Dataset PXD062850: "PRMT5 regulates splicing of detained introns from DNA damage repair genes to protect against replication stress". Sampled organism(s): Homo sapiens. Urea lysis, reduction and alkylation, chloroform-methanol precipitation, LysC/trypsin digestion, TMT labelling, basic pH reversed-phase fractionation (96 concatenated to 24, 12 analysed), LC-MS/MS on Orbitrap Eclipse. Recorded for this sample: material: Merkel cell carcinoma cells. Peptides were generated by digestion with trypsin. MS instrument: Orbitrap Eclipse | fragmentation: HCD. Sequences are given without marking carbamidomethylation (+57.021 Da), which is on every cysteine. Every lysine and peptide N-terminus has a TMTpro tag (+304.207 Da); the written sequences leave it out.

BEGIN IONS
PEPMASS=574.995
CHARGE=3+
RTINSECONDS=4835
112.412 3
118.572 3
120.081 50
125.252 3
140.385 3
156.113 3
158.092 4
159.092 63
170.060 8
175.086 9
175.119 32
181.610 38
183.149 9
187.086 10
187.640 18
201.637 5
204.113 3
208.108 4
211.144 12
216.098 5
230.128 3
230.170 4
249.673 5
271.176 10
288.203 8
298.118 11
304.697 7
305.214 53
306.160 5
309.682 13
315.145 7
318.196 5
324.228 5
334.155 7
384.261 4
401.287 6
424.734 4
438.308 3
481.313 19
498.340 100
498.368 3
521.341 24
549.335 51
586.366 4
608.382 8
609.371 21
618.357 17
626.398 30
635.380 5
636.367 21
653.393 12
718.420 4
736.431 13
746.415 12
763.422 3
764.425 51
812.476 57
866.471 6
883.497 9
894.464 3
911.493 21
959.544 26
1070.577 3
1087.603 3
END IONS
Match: PFSQFWQPLLR
Chance of being right: 0.99
Other candidates: none
Monoisotopic mass: 1721.9578 Da; Matched intensity: 79%; Backbone bonds with an ion: 9 of 10; From protein: Ribosomal biogenesis protein LAS1L (LAS1L, Q9Y4W2); Taxon: Homo sapiens; Stretches of unproven order: P1-F2
Fragment assignments:
y4 498.34
imm. W 159.09
y6 812.48
cleaved tag 305.21
b2 549.34
b4 764.43
imm. F 120.08
y1 175.12
y5 626.40
y7 959.54
a2 521.34
b3 636.37
b5 911.49
y5-NH3 609.37
y4-NH3 481.31
b3-H2O 618.36
a4 736.43
int(PL) 211.14
b4-H2O 746.42
y2-NH3 271.18
a5 883.50
int(PL-CO) 183.15
y2 288.20
int(FW) 334.16
int(WQ) 315.15
y3 401.29
int(SQ) 216.10
int(PLL) 324.23
y4 2+ 249.67
int(FW-CO) 306.16
y1-NH3 158.09
y3-NH3 384.26
y8 1087.60
b5-NH3 894.46
y8-NH3 1070.58